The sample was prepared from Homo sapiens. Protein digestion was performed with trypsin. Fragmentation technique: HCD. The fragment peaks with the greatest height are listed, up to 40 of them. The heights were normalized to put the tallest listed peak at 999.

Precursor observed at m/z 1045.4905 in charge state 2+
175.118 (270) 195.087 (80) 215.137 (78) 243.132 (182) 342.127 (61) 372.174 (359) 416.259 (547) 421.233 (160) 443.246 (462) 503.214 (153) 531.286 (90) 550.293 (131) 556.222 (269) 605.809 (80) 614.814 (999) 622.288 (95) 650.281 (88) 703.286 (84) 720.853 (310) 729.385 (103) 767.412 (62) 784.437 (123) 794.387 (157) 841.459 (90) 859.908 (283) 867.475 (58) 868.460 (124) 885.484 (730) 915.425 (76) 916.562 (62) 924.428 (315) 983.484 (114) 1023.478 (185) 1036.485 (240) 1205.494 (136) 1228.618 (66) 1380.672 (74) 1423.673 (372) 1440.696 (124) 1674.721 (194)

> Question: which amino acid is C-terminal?
R, arginine.

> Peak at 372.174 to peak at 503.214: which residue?
Peak-to-peak difference 131.040; matches methionine (M), residue mass 131.040.

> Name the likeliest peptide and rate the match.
{"LEEMFPDEVDTPRDVAAR": "confident, 99%"}

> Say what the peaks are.
175.12 -> y1, 215.14 -> a2, 243.13 -> b2, 342.13 -> int. PDE, 372.17 -> b3, 416.26 -> y4, 503.21 -> b4, 531.29 -> y5, 550.29 -> y10(2+), 556.22 -> int. PDEVD, 605.81 -> y11-H2O(2+), 614.81 -> y11(2+), 622.29 -> a5, 650.28 -> b5, 720.85 -> y13(2+), 767.41 -> y7-NH3, 784.44 -> y7, 794.39 -> y14(2+), 859.91 -> y15(2+), 867.48 -> y8-H2O, 868.46 -> y8-NH3, 885.48 -> y8, 915.43 -> y16-H2O(2+), 924.43 -> y16(2+), 983.48 -> y9-NH3, 1036.49 -> precursor-H2O(2+), 1205.49 -> b10, 1228.62 -> y11, 1423.67 -> y13-NH3, 1440.70 -> y13, 1674.72 -> b14

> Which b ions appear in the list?
b2, b3, b4, b5, b10 and b14.

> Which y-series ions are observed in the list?
y1, y4, y5, y7, y8, y10, y11, y13, y14, y15 and y16.

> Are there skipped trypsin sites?
1 missed: after R13.

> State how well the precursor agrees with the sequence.
Referenced to the computed m/z of 1045.4966, the error is -5.8 ppm.